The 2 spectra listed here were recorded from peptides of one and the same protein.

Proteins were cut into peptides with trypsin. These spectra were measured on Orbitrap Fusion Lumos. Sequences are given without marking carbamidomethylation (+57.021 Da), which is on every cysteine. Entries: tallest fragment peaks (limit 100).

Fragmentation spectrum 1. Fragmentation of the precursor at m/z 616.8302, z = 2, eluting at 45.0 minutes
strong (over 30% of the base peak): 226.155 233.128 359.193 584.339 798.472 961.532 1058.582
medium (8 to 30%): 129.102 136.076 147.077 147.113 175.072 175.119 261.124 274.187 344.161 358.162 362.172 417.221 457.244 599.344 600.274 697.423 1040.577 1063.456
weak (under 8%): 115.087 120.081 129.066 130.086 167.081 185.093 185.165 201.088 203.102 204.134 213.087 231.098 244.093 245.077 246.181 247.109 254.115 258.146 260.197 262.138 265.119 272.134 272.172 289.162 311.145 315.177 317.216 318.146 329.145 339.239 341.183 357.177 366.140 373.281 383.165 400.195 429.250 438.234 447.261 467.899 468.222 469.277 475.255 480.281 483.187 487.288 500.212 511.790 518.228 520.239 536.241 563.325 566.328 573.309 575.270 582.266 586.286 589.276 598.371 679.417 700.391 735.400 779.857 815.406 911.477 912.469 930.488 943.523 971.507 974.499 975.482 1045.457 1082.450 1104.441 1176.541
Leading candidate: SSPYTLPKPDK
Match probability: 0.99
Annotation: {"y1-H2O": 129.102, "y1-NH3": 130.086, "immonium Y": 136.076, "a2": 147.077, "y1": 147.113, "internal SP-H2O": 167.081, "b2": 175.072, "internal SP": 185.093, "internal PD": 213.087, "internal PK": 226.155, "internal PY-CO": 233.128, "internal YT-H2O": 247.109, "b3-H2O": 254.115, "internal PY": 261.124, "y2": 262.138, "internal YT": 265.119, "internal LPK": 339.239, "y3-H2O": 341.183, "internal PYT-H2O": 344.161, "y3": 359.193, "internal PYT": 362.172, "internal PKPD": 438.234, "y4-H2O": 469.277, "internal PYTL": 475.255, "y4": 487.288, "b5-H2O": 518.228, "b5": 536.241, "y5-H2O": 566.328, "y10++": 573.309, "y5": 584.339, "y6-H2O": 679.417, "y6": 697.423, "y7": 798.472, "y8-H2O": 943.523, "y8": 961.532, "b9": 971.507, "y9-H2O": 1040.577, "y9": 1058.582}

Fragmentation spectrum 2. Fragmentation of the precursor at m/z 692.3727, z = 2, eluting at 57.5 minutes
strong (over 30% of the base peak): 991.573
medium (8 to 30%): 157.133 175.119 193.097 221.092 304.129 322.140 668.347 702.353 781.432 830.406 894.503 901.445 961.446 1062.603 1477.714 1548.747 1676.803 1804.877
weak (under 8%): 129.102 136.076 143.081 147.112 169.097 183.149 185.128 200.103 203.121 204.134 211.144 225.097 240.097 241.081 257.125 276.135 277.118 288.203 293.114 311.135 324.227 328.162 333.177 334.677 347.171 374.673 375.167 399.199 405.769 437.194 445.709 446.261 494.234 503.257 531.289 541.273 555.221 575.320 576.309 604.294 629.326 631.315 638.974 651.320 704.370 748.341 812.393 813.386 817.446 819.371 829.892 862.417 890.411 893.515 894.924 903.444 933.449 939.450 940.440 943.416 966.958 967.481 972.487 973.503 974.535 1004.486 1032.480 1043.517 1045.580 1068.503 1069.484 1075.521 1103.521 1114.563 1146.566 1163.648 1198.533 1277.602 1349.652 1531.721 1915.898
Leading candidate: GYTAPIIHNEIR
Match probability: 0.99
Annotation: {"immonium Y": 136.076, "internal AP": 169.097, "y1": 175.119, "internal PI-CO": 183.149, "a2": 193.097, "internal PI": 211.144, "b2": 221.092, "y2": 288.203, "b3-H2O": 304.129, "b3": 322.140, "internal PII": 324.227, "b4-H2O": 375.167, "internal IHNE": 494.234, "y4": 531.289, "y5-NH3": 651.320, "y5": 668.347, "internal PIIHNE": 704.370, "y6": 781.432, "y8-NH3": 974.535, "y8": 991.573, "y9-NH3": 1045.580, "y9": 1062.603, "y10": 1163.648}

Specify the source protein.
Cilia-and flagella-associated protein 96 (g.48481, A0A1B6FZX7, Cuerna arida).

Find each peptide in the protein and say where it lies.
GYTAPIIHNEIR (30-41), SSPYTLPKPDK (248-258).

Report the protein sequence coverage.
23 out of 313 residues (7%).